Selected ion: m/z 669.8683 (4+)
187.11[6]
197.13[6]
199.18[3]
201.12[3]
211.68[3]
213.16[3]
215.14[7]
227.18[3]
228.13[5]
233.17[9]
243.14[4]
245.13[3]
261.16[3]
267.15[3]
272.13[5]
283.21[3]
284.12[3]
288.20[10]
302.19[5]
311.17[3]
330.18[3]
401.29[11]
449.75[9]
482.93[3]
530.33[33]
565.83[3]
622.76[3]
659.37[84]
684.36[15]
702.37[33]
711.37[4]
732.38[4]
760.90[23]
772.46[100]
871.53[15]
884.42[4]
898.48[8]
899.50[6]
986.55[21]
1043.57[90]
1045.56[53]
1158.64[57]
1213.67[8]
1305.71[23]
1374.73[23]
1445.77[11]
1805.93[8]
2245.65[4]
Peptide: LHQHSVPVFIFSAGLGDVLEEIIR
Chance of being right: 99%
PTMs: none
Elemental formula: C124H194N32O34
Precursor error: +0.2 ppm
Explained intensity: 90%
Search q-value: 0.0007
Neutral mass: 2675.444 Da
Order not shown by the fragments: L1-V6, P7-V8, S12-A13, I23-R24
Identified fragments:
m/z 187.11: int. SV
m/z 197.13: int. VP
m/z 199.18: int. II-CO
m/z 213.16: int. VL
m/z 215.14: int. LE-CO
m/z 227.18: int. II
m/z 228.13: int. GLG
m/z 243.14: int. LE
m/z 272.13: int. GDV
m/z 288.20: y2
m/z 401.29: y3
m/z 449.75: b8^2+
m/z 530.33: y4
m/z 659.37: y5
m/z 684.36: b6-H2O
m/z 702.37: b6
m/z 760.90: b14^2+
m/z 772.46: y6
m/z 871.53: y7
m/z 898.48: b8
m/z 986.55: y8
m/z 1043.57: y9
m/z 1045.56: b9
m/z 1158.64: b10
m/z 1213.67: y11
m/z 1305.71: b11
m/z 1374.73: b12-H2O
m/z 1445.77: b13-H2O
m/z 1805.93: b17

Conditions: Material from Danio rerio was analysed. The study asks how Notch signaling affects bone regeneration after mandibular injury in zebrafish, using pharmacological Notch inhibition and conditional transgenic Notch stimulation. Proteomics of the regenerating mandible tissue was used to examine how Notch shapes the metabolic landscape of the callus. The sample: material: regenerating mandible tissue. Digested with trypsin. Acquired on Q Exactive HF. Processing: isotope clusters collapsed and converted to charge 1; other peaks left as measured.